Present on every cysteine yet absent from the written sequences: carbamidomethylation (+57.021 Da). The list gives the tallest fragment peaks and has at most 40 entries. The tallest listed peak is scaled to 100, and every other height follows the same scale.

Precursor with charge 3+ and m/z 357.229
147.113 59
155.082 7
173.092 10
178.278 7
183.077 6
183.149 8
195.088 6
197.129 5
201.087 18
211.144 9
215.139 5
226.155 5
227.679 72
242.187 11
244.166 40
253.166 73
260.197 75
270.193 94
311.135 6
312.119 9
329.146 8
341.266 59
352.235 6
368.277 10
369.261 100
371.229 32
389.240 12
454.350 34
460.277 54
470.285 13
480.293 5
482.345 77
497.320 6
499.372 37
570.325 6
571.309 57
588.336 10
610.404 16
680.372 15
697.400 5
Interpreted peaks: 147.113 -> y(1) +K, 260.197 -> y(2) +L, 389.240 -> y(3) +E, 460.277 -> y(4) +A, 588.336 -> y(5) +Q, 270.193 -> b(2) +LR, 369.261 -> b(3) +V, 482.345 -> b(4) +L, 610.404 -> b(5) +Q, 242.187 -> y(2)-H2O, 371.229 -> y(3)-H2O, 570.325 -> y(5)-H2O, 571.309 -> y(5)-NH3, 470.285 -> y(8)-NH3++, 253.166 -> b(2)-NH3, 352.235 -> b(3)-NH3, 341.266 -> a(3), 454.350 -> a(4), 173.092 -> internal AE-CO, 183.077 -> internal AE-H2O, 201.087 -> internal AE, 311.135 -> internal QAE-H2O, 329.146 -> internal QAE, 497.320 -> internal RVLQ
Rank 1: LRVLQAELK, probability 99%
Modified residues: none
Monoisotopic mass: 1068.6655 Da
Share of listed intensity explained: 77%
Bonds covered: 7 of 8
Measured neutral mass: 1068.665 Da

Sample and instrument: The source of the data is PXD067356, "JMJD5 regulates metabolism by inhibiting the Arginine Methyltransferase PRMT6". The study covers Homo sapiens and Mus musculus. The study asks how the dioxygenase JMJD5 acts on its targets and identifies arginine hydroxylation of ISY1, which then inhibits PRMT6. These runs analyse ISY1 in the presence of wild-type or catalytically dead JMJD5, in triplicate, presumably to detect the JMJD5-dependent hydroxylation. Experimental condition: genotype: JMJD5 wild type. Enzyme used for proteolysis: trypsin. Run on Orbitrap Fusion Lumos, fragmented with HCD.